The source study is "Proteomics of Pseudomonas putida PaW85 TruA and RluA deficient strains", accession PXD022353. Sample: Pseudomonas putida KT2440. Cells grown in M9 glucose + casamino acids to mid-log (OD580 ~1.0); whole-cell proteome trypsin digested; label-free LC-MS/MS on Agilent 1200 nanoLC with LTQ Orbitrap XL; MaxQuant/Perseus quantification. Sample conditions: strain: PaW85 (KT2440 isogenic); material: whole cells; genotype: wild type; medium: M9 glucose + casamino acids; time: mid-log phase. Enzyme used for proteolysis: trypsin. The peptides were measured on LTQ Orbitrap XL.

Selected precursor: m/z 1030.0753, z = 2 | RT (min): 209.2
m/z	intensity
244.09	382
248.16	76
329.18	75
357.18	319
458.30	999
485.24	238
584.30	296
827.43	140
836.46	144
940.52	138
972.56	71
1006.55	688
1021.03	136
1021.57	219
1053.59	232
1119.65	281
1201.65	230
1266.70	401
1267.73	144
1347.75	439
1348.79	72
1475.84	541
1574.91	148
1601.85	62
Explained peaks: y2 (248.16), y4 (458.30), y7 (836.46), y9 (1006.55), y10 (1119.65), y12 (1347.75), y13 (1475.84), y14 (1574.91), y18 2+ (972.56), b3 (244.09), b4 (357.18), b5 (485.24), b6 (584.30), b8 (827.43), b10 (1053.59), b15 (1601.85), a4 (329.18), prec-NH3 2+ (1021.57)
Top candidate: DAGLQVKDIIGLTYNPLTK [0.99]
Chemical formula: C93H155N23O29
Theoretical neutral mass: 2058.1361 Da
Matched intensity: 83%
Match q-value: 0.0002
Protein match: Ubiquinone biosynthesis O-methyltransferase (ubiG, Q88M10)
Position in protein: 194-212
Neutral mass: 2058.136 Da